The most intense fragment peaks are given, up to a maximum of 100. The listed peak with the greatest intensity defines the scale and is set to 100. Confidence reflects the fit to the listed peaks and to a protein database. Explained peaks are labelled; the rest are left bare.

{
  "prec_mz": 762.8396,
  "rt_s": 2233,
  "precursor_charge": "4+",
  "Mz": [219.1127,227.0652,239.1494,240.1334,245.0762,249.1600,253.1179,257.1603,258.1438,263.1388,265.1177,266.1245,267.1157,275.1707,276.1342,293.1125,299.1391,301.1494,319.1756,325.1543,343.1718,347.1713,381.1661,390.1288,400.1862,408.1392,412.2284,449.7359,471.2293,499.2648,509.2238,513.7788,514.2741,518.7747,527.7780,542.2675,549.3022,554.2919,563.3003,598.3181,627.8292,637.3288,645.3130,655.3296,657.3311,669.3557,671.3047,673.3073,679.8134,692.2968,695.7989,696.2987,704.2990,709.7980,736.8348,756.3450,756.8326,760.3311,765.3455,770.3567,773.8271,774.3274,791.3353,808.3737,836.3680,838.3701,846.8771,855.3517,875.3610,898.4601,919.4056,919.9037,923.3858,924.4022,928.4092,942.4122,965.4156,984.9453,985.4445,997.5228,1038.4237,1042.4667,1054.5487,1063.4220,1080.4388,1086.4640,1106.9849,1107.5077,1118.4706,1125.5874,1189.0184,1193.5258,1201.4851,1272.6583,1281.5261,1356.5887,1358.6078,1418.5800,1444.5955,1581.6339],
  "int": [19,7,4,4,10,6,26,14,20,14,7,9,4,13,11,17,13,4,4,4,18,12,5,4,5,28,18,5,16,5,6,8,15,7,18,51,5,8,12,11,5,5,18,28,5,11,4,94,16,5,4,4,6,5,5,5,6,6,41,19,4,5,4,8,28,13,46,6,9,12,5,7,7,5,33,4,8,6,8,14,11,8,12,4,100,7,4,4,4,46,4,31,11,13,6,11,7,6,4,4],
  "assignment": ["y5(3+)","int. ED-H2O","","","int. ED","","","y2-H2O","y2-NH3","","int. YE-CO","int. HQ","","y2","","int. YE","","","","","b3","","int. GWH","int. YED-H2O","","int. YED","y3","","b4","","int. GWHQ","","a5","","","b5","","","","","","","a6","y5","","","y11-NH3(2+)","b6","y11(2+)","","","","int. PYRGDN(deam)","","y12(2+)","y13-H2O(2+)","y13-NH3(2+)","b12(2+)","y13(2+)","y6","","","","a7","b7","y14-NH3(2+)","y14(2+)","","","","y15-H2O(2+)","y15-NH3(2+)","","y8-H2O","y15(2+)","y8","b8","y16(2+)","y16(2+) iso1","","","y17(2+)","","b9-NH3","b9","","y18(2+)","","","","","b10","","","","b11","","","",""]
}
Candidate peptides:
* RADQAMYEDLYYGNPYRGDN(deam)GWHQK [secure]
Chemical formula: C134H186N38O43S; Monoisotopic mass: 3047.3257 Da; Error: +1.2 ppm; Matched intensity: 66%; Cleavages seen: 17 of 24; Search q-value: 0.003; Measured neutral mass: 3047.329 Da; Order not fixed by the main ion series: R1-D3, P15-R17, G18-D19, G21-W22, Q24-K25

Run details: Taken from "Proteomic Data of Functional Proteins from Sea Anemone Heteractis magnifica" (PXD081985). Conditions of this sample: organism: Heteractis magnifica; material: tentacle tissue. Digested with trypsin. The mass spectrometer used was Q Exactive, with HCD as the fragmentation method.